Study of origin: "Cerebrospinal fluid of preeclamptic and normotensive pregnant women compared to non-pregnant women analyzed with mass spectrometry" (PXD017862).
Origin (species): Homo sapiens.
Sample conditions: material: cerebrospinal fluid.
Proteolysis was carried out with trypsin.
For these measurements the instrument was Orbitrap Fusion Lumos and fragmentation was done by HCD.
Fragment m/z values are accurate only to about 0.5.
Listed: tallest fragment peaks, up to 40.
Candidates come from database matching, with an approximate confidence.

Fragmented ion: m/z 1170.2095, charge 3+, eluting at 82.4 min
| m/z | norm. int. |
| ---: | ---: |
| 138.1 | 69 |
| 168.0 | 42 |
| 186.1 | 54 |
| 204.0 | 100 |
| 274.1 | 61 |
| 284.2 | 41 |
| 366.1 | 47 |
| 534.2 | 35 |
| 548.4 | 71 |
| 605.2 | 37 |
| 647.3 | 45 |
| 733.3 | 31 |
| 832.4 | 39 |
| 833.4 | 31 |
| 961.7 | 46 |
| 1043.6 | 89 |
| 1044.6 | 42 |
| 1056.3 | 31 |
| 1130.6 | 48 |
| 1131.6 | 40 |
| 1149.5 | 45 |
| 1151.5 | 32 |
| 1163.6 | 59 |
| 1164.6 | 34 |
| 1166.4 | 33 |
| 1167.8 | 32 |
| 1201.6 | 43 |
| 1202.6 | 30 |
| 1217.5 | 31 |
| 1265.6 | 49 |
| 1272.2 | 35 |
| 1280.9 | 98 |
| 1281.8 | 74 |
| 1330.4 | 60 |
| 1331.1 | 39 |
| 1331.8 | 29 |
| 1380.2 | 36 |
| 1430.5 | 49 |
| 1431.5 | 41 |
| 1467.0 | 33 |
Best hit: DGENYATVVGYSAFLHC(cam)EFFASPEAVVSWQK (probable, 90%)
Molecular formula: C161H226N38O49S
Calculated monoisotopic mass: 3507.6082 Da
Precursor mass error: -0.4 ppm
Bonds covered: 10 of 30
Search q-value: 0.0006
Source protein: Neural cell adhesion molecule L1-like protein (CHL1, O00533)
Protein's organism: Homo sapiens
Observed mass: 3507.607 Da
Order taken from the database: D1-A6, T7-V8, G10-L15, H16-F20, P23-V26, S28-W29, Q30-K31
Fragment ions:
m/z 138.1: y2++
m/z 274.1: a3+
m/z 548.4: y4+
m/z 647.3: y5+
m/z 733.3: b7-H2O+
m/z 961.7: y16++
m/z 1043.6: y9+
m/z 1044.6: y9+ isotope
m/z 1130.6: y10+
m/z 1131.6: y10+ isotope
m/z 1151.5: b11-H2O+
m/z 1201.6: y11+
m/z 1202.6: y11+ isotope
m/z 1280.9: y22++
m/z 1330.4: y23++
m/z 1331.8: y12-NH3+
m/z 1430.5: y25++